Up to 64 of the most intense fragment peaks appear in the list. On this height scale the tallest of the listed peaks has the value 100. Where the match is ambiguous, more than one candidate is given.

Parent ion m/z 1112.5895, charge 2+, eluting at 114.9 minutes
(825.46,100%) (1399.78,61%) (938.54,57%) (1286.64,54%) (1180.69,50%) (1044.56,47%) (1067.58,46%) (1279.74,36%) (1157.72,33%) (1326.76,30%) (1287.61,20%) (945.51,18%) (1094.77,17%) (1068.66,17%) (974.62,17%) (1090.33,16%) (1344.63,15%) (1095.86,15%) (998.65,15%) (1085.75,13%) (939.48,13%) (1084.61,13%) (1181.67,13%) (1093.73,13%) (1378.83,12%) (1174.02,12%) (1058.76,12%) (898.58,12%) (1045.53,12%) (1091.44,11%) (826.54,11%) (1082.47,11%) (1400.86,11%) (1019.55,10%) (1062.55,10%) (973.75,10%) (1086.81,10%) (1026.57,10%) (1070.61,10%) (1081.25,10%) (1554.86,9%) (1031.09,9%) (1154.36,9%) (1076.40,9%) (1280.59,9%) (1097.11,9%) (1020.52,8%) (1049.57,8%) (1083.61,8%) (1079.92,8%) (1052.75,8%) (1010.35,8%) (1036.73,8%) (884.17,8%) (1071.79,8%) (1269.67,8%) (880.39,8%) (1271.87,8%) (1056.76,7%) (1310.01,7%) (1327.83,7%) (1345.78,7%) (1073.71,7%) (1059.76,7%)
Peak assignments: 825.46 (y8); 826.54 (y8 M+1); 938.54 (y9); 939.48 (y9 M+1); 945.51 (b8); 998.65 (y18^2); 1026.57 (b9-H2O); 1044.56 (b9); 1045.53 (b9 M+1); 1049.57 (y10-H2O); 1067.58 (y10); 1068.66 (y10 M+1); 1157.72 (b10); 1180.69 (y11); 1181.67 (y11 M+1); 1269.67 (b11-NH3); 1279.74 (y12); 1280.59 (y12 M+1); 1286.64 (b11); 1287.61 (b11 M+1); 1378.83 (y13); 1399.78 (b12); 1400.86 (b12 M+1)
Proposed sequence: DLPEDIYVVIEIPANADPIK
P(correct): 90%
Other contenders: none close
Calculated monoisotopic mass: 2223.1675 Da | Precursor mass error: -1.4 ppm | Residues whose order the peaks leave open: D1-L2, P3-Y7, P13-K20

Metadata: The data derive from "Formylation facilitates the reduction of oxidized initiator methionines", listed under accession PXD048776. Species: Escherichia coli. Sample details: method: C18 nanoLC, Orbitrap Fusion Lumos, positive mode, DDA CID. Digestion protease: trypsin. Fragmentation mode: CID. Fragment m/z values are accurate only to about 0.5.